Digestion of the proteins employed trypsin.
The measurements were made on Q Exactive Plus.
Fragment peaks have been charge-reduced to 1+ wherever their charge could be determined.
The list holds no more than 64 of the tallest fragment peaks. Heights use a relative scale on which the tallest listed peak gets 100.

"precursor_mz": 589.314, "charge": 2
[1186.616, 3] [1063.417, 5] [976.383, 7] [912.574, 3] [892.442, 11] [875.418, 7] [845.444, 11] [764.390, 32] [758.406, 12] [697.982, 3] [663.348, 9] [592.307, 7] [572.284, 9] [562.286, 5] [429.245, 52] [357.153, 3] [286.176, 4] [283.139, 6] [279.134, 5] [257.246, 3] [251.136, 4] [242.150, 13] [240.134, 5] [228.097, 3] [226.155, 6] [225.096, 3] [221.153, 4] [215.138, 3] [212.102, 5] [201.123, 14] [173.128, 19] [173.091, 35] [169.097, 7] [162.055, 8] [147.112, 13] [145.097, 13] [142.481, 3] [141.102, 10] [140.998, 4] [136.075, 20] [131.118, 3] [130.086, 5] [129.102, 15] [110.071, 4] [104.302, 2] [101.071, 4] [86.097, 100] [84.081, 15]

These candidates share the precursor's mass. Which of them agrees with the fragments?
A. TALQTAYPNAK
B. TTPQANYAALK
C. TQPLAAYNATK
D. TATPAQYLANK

Option A, TALQTAYPNAK.

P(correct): 0.99
Annotation:
- 84.081: imm(K-NH3)
- 86.097: imm(L/I)
- 101.071: imm(Q)
- 129.102: y1-H2O
- 130.086: y1-NH3
- 136.075: imm(Y)
- 145.097: a2
- 147.112: y1
- 173.091: b2
- 201.123: y2-NH3
- 212.102: internal PN
- 242.150: internal LQ
- 283.139: internal PNA
- 286.176: b3
- 429.245: y4
- 592.307: y5
- 663.348: y6
- 764.390: y7
- 875.418: y8-NH3
- 892.442: y8